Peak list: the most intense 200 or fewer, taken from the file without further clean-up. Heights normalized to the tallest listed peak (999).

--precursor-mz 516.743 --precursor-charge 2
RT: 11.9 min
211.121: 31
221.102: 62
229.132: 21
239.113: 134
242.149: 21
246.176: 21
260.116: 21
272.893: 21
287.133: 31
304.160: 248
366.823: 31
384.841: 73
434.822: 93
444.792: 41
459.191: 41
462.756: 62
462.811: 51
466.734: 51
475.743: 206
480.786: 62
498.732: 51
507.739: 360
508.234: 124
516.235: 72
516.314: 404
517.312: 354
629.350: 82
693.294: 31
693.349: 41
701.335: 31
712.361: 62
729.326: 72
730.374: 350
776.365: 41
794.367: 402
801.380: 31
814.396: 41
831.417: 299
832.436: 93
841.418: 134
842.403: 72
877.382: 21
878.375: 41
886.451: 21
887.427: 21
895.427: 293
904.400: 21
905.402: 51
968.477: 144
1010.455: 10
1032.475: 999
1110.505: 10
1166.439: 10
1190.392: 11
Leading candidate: HTTIM(ox)EER
Est. probability: 0.90
Elemental formula: C41H69N13O16S | Calculated mass: 1031.4706 Da | Share of listed intensity explained: 50% | Bonds covered: 2 of 7
What each peak is:
304.16  y2
794.37  y6
239.11  b2
729.33  b6
287.13  y2-NH3
516.24  y4-CH4SO
730.37  y6-CH4SO
776.37  y6-H2O
831.42  y7-CH4SO
221.10  b2-H2O
507.74  parent-H2O^2
1032.48  parent

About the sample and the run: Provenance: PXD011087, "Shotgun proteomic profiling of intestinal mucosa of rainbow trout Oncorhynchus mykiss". The material is from Oncorhynchus mykiss. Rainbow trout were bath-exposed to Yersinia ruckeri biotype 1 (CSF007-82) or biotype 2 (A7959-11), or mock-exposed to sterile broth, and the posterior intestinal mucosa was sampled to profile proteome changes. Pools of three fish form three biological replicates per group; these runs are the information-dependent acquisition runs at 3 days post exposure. Sample details: material: posterior intestinal mucosa; treatment: mock exposure (sterile tryptic soya broth); time: 3 days post exposure; extract: FASP tryptic digest. Protein cleavage by trypsin. The mass spectrometer was TripleTOF 5600.